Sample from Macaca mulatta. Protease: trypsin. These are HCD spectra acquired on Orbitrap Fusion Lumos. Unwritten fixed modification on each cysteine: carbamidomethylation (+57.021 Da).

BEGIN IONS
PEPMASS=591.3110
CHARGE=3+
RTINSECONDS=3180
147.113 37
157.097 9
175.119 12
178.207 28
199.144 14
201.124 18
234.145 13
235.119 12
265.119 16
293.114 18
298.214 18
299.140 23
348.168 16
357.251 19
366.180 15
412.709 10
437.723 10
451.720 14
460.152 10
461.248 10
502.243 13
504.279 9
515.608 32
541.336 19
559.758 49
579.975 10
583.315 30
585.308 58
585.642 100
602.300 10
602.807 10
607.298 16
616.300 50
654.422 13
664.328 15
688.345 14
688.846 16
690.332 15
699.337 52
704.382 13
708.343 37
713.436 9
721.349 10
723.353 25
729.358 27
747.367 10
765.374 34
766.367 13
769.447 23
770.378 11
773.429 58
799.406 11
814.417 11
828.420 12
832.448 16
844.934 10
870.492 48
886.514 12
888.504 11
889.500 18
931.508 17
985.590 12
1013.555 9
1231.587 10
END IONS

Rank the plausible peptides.
FRCTVTHTDLPSPLK
Confidence: 99%

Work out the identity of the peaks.
147.11 [y1]; 201.12 [TV internal]; 357.25 [y3]; 451.72 [b7++]; 502.24 [b8++]; 504.28 [y9++]; 541.34 [y5]; 559.76 [b9++]; 585.31 [precursor-H2O+++]; 585.64 [precursor-NH3+++]; 607.30 [b10-H2O++]; 616.30 [b10++]; 654.42 [y6]; 664.33 [b5]; 699.34 [b12-H2O++]; 708.34 [b12++]; 747.37 [b6-H2O]; 765.37 [b6]; 769.45 [y7]; 870.49 [y8]; 1231.59 [b10]
Likely co-fragmented peptide: EVHLEPHVQEIEVSK/3 at m/z 591.64, with 234.15 [y2]; 366.18 [b3]; 704.38 [y6]; 832.45 [y7]; 931.51 [y8]